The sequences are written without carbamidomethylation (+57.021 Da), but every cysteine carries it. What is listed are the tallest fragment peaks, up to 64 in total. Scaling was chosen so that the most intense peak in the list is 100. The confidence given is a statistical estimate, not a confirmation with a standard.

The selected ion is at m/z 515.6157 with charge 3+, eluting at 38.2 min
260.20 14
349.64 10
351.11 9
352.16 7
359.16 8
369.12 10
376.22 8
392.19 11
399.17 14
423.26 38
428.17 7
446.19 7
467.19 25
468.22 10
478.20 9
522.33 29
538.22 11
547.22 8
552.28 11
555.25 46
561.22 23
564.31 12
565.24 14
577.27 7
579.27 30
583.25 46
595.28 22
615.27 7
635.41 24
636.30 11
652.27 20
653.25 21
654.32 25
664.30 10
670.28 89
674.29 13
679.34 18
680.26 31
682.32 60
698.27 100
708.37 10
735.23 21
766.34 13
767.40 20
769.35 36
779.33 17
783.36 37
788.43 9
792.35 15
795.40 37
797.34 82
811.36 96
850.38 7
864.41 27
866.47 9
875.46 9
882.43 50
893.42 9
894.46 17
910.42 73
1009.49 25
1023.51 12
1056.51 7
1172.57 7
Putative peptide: LDSKDDHVIVYLK (99%)
PTMs: none; Chemical formula: C70H113N17O22; Calculated monoisotopic mass: 1543.8246 Da; Cleavages seen: 6 of 12; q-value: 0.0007; Precursor neutral mass: 1543.825 Da; Residues the ladder does not order: L1-D6, L12-K13
Peak annotations:
260.20 14 y2
349.64 10 ?
351.11 9 ?
352.16 7 internal DHV
359.16 8 internal KDD
369.12 10 ?
376.22 8 ?
392.19 11 ?
399.17 14 ?
423.26 38 y3
428.17 7 ?
446.19 7 internal DSKD
467.19 25 internal DDHV
468.22 10 ?
478.20 9 ?
522.33 29 y4
538.22 11 ?
547.22 8 ?
552.28 11 ?
555.25 46 ?
561.22 23 ?
564.31 12 ?
565.24 14 ?
577.27 7 ?
579.27 30 ?
583.25 46 ?
595.28 22 ?
615.27 7 ?
635.41 24 y5
636.30 11 ?
652.27 20 ?
653.25 21 ?
654.32 25 ?
664.30 10 ?
670.28 89 ?
674.29 13 b6
679.34 18 ?
680.26 31 ?
682.32 60 ?
698.27 100 ?
708.37 10 ?
735.23 21 ?
766.34 13 ?
767.40 20 ?
769.35 36 ?
779.33 17 ?
783.36 37 a7
788.43 9 ?
792.35 15 ?
795.40 37 ?
797.34 82 ?
811.36 96 b7
850.38 7 ?
864.41 27 ?
866.47 9 ?
875.46 9 ?
882.43 50 a8
893.42 9 ?
894.46 17 ?
910.42 73 b8
1009.49 25 ?
1023.51 12 b9
1056.51 7 ?
1172.57 7 ?

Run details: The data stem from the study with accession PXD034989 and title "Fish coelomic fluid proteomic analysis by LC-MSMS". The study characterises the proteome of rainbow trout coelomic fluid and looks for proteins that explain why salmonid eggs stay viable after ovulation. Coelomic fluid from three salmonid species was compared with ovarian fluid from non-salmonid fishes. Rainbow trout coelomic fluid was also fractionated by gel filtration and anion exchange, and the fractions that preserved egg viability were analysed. The sample was digested using trypsin. Run on timsTOF Pro.